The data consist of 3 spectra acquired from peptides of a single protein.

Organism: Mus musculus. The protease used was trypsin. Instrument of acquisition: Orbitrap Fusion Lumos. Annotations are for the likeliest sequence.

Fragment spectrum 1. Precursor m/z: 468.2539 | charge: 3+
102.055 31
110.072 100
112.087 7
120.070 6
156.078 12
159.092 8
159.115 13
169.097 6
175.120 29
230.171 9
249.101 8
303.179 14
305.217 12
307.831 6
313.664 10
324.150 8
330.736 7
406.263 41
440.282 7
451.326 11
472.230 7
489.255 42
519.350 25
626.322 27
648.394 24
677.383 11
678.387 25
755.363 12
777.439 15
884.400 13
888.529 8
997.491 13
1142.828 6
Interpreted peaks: 175.120: y(1)+, 303.179: y(2)+, 489.255: y(3)+, 626.322: y(4)+, 313.664: y(4)++, 755.363: y(5)+, 884.400: y(6)+, 997.491: y(7)+, 406.263: b(1)+, 519.350: b(2)+, 648.394: b(3)+, 777.439: b(4)+, 472.230: y(3)-NH3+, 324.150: int(HW), 102.055: immonium E, 110.072: immonium H, 112.087: immonium R-NH3, 159.092: immonium W, 305.217: whole tag
First choice: [TMTpro]-TLEEHWQR - 99%

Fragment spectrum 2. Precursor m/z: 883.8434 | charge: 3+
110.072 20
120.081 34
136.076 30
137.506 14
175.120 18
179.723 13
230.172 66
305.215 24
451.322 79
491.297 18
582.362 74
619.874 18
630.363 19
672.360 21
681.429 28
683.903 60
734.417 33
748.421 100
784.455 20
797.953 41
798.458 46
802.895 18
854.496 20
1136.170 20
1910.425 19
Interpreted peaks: 451.322: y(1)+, 582.362: y(2)+, 681.429: y(3)+, 491.297: b(3)++, 619.874: b(6)++, 683.903: b(7)++, 748.421: b(8)++, 797.953: b(9)++, 854.496: b(10)++, 120.081: immonium F, 305.215: whole tag, 798.458: b(9)++ isotope
First choice: [TMTpro]-EK[TMTpro]DSLGQEVLFNVMK[TMTpro] - 99%

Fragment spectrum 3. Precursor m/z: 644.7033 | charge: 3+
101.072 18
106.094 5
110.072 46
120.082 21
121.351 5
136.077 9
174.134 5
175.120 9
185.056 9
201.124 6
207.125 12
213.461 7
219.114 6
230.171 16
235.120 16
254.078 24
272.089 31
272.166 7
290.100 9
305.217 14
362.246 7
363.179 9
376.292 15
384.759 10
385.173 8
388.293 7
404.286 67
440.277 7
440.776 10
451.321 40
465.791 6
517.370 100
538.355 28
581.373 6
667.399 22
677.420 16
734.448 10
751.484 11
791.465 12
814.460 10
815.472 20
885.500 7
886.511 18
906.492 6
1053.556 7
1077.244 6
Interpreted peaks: 451.321: y(1)+, 677.420: y(3)+, 734.448: y(4)+, 791.465: y(5)+, 906.492: y(6)+, 1053.556: y(7)+, 404.286: b(1)+, 517.370: b(2)+, 751.484: b(4)+, 440.277: b(5)++, 376.292: a(1)+, 207.125: int(PH-CO), 235.120: int(PH), 363.179: int(PHQ), 101.072: immonium Q, 110.072: immonium H, 120.082: immonium F, 305.217: whole tag
First choice: [TMTpro]-VIPHQFDGGPEK[TMTpro] - 99%

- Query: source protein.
  Ecotropic viral integration site 5 protein (Evi5, P97366).

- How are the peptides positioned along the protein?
  EKDSLGQEVLFNVMK (218-232), VIPHQFDGGPEK (382-393), TLEEHWQR (534-541).

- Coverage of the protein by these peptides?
  35/809 residues (4%).